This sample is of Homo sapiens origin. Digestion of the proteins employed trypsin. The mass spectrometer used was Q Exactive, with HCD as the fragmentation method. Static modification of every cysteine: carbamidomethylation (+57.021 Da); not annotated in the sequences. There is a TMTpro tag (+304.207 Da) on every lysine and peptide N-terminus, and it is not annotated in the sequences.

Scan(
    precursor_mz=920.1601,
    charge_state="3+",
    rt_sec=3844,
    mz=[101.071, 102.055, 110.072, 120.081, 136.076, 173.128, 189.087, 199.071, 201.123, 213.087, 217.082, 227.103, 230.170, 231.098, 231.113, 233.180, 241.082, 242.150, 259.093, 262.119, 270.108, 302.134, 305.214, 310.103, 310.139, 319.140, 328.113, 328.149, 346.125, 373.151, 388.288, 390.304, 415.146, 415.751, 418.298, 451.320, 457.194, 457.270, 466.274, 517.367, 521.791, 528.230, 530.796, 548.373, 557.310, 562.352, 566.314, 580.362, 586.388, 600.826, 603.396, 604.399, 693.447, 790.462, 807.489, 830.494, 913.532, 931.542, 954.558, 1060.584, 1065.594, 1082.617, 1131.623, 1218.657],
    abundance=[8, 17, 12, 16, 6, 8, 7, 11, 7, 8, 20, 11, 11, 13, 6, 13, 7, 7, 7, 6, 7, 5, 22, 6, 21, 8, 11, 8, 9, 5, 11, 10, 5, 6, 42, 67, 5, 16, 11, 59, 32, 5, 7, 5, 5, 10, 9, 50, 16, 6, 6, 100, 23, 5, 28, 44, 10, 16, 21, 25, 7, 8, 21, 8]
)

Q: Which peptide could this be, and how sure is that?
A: LVSPETEASEESLQFNLEK
How sure: very high, 99%
Competing matches: none found

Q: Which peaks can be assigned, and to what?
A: 101.07 [immonium Q], 102.06 [immonium E], 120.08 [immonium F], 173.13 [int. SL-CO], 189.09 [int. SE-CO], 199.07 [int. SE-H2O], 201.12 [int. SL], 213.09 [int. ET-H2O], 217.08 [int. SE], 227.10 [int. PE], 231.10 [int. ET], 241.08 [int. EE-H2O], 242.15 [int. LQ], 259.09 [int. EE], 262.12 [int. FN], 302.13 [int. TEA], 305.21 [intact tag], 310.14 [int. PET-H2O], 328.11 [int. SEE-H2O], 328.15 [int. PET], 346.13 [int. SEE], 390.30 [a1], 418.30 [b1], 451.32 [y1], 457.19 [int. PETE], 517.37 [b2], 528.23 [int. PETEA], 562.35 [y2-H2O], 580.36 [y2], 586.39 [b3-H2O], 604.40 [b3], 693.45 [y3], 790.46 [y4-NH3], 807.49 [y4], 830.49 [b5], 913.53 [b6-H2O], 931.54 [b6], 954.56 [y5], 1060.58 [b7], 1065.59 [y6-NH3], 1082.62 [y6], 1131.62 [b8], 1218.66 [b9]